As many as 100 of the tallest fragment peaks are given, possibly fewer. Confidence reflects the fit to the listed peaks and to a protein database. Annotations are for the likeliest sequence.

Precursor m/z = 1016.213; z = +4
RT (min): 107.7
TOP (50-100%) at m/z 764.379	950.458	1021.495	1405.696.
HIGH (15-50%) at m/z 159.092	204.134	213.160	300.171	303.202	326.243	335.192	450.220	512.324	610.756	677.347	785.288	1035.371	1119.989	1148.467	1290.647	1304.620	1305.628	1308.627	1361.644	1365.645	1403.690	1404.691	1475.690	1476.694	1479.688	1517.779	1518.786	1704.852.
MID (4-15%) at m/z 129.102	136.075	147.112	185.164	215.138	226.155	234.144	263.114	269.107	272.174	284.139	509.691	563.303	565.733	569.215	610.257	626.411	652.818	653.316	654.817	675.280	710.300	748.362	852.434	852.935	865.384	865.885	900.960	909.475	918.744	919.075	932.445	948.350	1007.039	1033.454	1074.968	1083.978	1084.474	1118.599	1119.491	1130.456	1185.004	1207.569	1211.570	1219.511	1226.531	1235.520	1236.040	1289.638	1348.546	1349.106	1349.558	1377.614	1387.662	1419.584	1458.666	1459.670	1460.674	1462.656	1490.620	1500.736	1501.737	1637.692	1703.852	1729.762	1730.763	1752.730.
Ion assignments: 129.102: y1-H2O, 136.075: Imm-Y, 147.112: y1, 215.138: TI internal, 234.144: y2, 269.107: b2, 335.192: y3, 450.220: y4, 563.303: y5, 565.733: b10-H2O++, 569.215: b5, 610.257: b11++, 610.756: b11++ isotope, 654.817: y11++, 677.347: y6, 710.300: b13++, 764.379: y7, 785.288: b7, 918.744: b26+++, 919.075: b26+++ isotope, 932.445: y8-H2O, 948.350: b8, 950.458: y8, 1021.495: y9, 1033.454: b19++, 1074.968: b20-H2O++, 1083.978: b20++, 1084.474: b20++ isotope, 1119.491: b21++, 1119.989: b21++ isotope, 1130.456: b10-H2O, 1148.467: b10, 1185.004: b22++, 1211.570: y10, 1219.511: b11, 1226.531: b23-H2O++, 1308.627: y11, 1348.546: b12, 1349.106: b25++, 1349.558: b12 isotope, 1365.645: y12, 1377.614: b26++, 1419.584: b13, 1462.656: y13-NH3, 1479.688: y13, 1490.620: b14, 1637.692: b15
Sequence: HMNADTDYSIAEAAFNKGETAMTINGPW(+3.99)AWSNIDTSK - very likely, 90%
PTMs: oxidation to kynurenine on W28; Calculated mass: 4060.8207 Da; Intensity explained: 52%; Bonds covered: 27 of 36; Protein's organism: Escherichia coli

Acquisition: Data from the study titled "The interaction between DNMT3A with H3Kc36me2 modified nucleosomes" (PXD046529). This sample is of Homo sapiens origin. Sample details: material: recombinant DNMT3A1 (1-427) in complex with H3Kc36me2 nucleosomes; treatment: EDC/sulfo-NHS cross-linking; extract: gel bands above DNMT3A1 1-427, tryptic digest. Protease used: trypsin. Acquired on Orbitrap Fusion Lumos.